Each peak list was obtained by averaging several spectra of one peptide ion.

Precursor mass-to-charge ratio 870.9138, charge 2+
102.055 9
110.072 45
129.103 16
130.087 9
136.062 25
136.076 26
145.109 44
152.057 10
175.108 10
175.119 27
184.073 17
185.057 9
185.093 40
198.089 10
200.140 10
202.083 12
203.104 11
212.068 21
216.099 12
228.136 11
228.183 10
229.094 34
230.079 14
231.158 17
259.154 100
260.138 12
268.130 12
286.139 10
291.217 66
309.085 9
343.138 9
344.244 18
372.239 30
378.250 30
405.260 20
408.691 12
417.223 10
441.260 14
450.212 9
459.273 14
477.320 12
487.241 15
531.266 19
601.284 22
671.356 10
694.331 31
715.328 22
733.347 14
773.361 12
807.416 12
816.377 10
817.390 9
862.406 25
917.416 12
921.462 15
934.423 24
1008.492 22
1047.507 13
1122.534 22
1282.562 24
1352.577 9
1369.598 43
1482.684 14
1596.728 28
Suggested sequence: [iTRAQ4plex]-NISC[Carbamidomethyl]NSNIYNNQR
Confidence in the match: 0.99
Alternative assignments: none in contention
Modified residues: an iTRAQ 4-plex tag on the N-terminus and carbamidomethylation on C4
Molecular formula: C67[13C]3H113N24[15N]O25S
Backbone bonds with an ion: 11 of 12
Fragment matches:
102.055 9 <unassigned>
110.072 45 <unassigned>
129.103 16 <unassigned>
130.087 9 <unassigned>
136.062 25 <unassigned>
136.076 26 <imm(Y)>
145.109 44 <cleaved tag>
152.057 10 <unassigned>
175.108 10 <unassigned>
175.119 27 <y1>
184.073 17 <NS-H2O internal>
185.057 9 <unassigned>
185.093 40 <unassigned>
198.089 10 <unassigned>
200.140 10 <NI-CO internal>
202.083 12 <NS internal>
203.104 11 <unassigned>
212.068 21 <unassigned>
216.099 12 <unassigned>
228.136 11 <NI internal>
228.183 10 <unassigned>
229.094 34 <NN internal>
230.079 14 <unassigned>
231.158 17 <a1>
259.154 100 <b1>
260.138 12 <unassigned>
268.130 12 <unassigned>
286.139 10 <unassigned>
291.217 66 <unassigned>
309.085 9 <unassigned>
343.138 9 <unassigned>
344.244 18 <a2>
372.239 30 <b2>
378.250 30 <unassigned>
405.260 20 <unassigned>
408.691 12 <unassigned>
417.223 10 <y3>
441.260 14 <b3-H2O>
450.212 9 <unassigned>
459.273 14 <b3>
477.320 12 <unassigned>
487.241 15 <unassigned>
531.266 19 <y4>
601.284 22 <unassigned>
671.356 10 <unassigned>
694.331 31 <y5>
715.328 22 <b5-H2O>
733.347 14 <b5>
773.361 12 <unassigned>
807.416 12 <y6>
816.377 10 <unassigned>
817.390 9 <unassigned>
862.406 25 <precursor-NH3²⁺>
917.416 12 <unassigned>
921.462 15 <y7>
934.423 24 <b7>
1008.492 22 <y8>
1047.507 13 <b8>
1122.534 22 <y9>
1282.562 24 <y10>
1352.577 9 <y11-NH3>
1369.598 43 <y11>
1482.684 14 <y12>
1596.728 28 <unassigned>

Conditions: Source organism: Plasmodium falciparum. Dissociation method: HCD.